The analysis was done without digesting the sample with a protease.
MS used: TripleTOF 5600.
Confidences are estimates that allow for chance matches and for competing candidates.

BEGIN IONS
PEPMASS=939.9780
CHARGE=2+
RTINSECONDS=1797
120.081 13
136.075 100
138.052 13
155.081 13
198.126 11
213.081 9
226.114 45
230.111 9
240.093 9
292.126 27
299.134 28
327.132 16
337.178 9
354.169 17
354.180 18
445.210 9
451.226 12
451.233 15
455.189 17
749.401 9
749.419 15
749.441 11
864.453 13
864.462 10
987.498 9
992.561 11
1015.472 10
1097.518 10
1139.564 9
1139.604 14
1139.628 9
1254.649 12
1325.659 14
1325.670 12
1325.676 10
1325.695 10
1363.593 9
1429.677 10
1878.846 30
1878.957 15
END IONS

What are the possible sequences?
YYQVADFKDALARVYG
Match probability: 99%

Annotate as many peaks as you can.
  120.08 Imm-F
  136.08 Imm-Y
  299.13 a2
  327.13 b2
  455.19 b3
  749.44 y7
  864.45 y8
  992.56 y9
  1015.47 b8
  1139.63 y10
  1254.65 y11
  1325.68 y12